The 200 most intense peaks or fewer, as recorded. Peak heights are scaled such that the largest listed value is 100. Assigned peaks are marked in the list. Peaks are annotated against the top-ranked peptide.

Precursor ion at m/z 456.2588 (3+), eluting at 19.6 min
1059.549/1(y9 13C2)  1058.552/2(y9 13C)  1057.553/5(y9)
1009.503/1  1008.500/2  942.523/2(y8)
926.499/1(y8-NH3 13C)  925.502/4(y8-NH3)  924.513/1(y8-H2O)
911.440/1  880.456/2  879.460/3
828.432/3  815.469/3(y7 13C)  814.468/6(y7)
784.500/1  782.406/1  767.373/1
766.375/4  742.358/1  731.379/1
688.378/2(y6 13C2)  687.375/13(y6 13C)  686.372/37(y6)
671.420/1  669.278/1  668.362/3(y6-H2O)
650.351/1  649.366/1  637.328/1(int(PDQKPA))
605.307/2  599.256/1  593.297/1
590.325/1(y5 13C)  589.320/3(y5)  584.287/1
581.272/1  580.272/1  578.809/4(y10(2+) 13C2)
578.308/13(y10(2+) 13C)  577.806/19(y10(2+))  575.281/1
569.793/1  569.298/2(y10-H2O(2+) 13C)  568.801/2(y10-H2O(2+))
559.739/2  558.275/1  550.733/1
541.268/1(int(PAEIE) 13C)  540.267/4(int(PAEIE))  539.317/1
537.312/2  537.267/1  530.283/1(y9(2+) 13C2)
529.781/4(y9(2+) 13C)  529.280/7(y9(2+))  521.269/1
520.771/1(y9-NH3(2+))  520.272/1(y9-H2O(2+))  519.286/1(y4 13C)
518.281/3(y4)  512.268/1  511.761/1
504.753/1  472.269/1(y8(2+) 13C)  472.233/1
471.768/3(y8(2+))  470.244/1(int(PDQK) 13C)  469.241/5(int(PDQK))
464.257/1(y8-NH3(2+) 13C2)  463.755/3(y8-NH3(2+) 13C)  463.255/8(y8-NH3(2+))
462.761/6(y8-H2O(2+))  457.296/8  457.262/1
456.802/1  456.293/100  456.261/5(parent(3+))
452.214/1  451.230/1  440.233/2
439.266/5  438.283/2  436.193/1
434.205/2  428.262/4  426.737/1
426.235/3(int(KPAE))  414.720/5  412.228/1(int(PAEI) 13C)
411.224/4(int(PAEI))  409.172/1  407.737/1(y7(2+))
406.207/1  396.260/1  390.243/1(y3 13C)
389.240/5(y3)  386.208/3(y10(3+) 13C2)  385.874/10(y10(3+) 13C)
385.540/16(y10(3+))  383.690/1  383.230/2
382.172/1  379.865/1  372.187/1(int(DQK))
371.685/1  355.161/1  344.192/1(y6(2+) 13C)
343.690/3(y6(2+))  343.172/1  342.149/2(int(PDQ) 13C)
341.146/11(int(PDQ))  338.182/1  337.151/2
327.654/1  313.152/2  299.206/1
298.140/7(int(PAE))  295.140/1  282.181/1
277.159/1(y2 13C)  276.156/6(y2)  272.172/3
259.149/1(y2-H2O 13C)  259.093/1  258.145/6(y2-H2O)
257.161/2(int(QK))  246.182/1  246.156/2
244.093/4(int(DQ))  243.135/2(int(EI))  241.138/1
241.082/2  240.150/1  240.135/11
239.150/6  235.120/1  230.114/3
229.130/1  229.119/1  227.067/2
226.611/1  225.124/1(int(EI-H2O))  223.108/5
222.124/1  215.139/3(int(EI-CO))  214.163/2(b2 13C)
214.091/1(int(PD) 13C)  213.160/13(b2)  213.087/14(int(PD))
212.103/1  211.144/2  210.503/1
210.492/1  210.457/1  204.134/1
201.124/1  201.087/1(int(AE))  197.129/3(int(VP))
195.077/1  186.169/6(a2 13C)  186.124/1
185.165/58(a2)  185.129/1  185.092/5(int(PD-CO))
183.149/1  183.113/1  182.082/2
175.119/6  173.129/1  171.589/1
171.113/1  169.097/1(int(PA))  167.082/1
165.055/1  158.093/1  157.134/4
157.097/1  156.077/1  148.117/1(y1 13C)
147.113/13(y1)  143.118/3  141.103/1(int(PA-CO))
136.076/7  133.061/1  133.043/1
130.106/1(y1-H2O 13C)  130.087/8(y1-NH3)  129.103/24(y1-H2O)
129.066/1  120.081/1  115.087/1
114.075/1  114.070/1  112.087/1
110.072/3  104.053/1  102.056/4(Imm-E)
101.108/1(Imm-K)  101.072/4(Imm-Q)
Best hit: LVPDQKPAEIEK 99%
Modified residues: none
Chemical formula: C61H103N15O20
Calculated mass: 1365.7504 Da
Matched intensity: 60%
Bonds covered: 10 of 11
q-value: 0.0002

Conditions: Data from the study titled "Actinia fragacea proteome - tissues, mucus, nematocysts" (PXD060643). Sample source (organism): Actinia fragacea. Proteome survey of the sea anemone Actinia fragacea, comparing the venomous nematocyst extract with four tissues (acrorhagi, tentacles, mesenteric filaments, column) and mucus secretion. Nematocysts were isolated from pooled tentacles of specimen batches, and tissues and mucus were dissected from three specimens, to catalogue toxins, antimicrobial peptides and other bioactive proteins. Sample conditions: extract: SDT buffer protein extract, trypsin digest. Protein cleavage by trypsin. Instrument = Q Exactive HF; fragmentation = HCD.